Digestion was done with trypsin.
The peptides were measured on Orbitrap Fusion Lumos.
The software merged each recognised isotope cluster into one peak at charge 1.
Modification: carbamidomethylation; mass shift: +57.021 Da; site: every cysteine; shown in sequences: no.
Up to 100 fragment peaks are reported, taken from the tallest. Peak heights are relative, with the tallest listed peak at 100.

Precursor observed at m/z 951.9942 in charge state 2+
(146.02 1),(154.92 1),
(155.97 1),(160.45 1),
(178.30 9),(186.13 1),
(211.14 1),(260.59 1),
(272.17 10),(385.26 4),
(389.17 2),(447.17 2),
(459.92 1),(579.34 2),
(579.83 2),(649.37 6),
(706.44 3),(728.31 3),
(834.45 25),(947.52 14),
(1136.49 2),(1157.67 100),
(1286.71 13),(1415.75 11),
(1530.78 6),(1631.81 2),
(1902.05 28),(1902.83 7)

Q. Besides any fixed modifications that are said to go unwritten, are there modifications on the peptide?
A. No, there is none to report.

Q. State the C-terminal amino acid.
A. Arginine, symbol R.

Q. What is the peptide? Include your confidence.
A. VATTDEEPILGQTYLPR (prob. 99%)

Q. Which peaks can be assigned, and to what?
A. int. PI 211.14 | y_2 272.17 | y_3 385.26 | int. ATTD 389.17 | int. TTDE 447.17 | y_10++ 579.34 | y_5 649.37 | b_7-H2O 728.31 | y_7 834.45 | y_8 947.52 | y_10 1157.67 | y_11 1286.71 | y_12 1415.75 | y_13 1530.78 | b_15 1631.81

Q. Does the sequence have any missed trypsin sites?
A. None were missed.

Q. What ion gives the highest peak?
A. m/z 1157.67 = y_10; the last 10 residues (PILGQTYLPR), charge 1+.

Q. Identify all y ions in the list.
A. y2, y3, y5, y7, y8, y10, y11, y12 and y13.

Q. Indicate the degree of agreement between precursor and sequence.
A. From the calculated m/z, 951.9940, an error of +0.2 ppm follows.